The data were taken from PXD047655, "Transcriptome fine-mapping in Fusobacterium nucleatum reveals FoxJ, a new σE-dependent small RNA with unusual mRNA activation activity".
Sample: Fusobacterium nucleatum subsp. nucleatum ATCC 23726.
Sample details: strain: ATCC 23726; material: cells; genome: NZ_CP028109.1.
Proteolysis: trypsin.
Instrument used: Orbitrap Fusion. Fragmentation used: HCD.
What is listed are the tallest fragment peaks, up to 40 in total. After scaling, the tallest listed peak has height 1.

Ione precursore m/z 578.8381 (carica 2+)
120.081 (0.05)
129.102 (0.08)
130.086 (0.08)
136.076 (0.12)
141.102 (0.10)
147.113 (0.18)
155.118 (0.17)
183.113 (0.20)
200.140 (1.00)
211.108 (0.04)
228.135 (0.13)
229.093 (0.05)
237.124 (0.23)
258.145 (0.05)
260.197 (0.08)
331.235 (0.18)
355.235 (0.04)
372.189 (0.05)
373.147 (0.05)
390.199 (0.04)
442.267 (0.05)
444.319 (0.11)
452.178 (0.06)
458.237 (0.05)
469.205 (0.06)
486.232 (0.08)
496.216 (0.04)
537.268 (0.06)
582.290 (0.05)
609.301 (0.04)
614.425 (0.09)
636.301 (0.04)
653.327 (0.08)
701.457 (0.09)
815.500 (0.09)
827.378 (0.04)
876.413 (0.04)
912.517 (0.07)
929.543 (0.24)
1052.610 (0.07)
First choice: NINNSGLIAIK 0.99
Modified residues: none
Elemental formula: C50H89N15O16
Bond coverage: 8 of 10
Protein: DNA gyrase subunit A (gyrA, D5RE79)
Position in protein: 626-636
Measured neutral mass: 1155.662 Da
Residues the ladder does not order: N1-I2, G6-L7
Fragment matches:
ion	m/z
a2	200.140
y9	929.543
y3	331.235
y1	147.113
b2	228.135
y4	444.319
y6	614.425
y7	701.457
y8	815.500
y1-H2O	129.102
y2	260.197
y1-NH3	130.086
y9-NH3	912.517
internal NNSG	373.147
internal SGL	258.145
internal NN	229.093
internal NSGL	372.189
internal GLIA	355.235
b2-NH3	211.108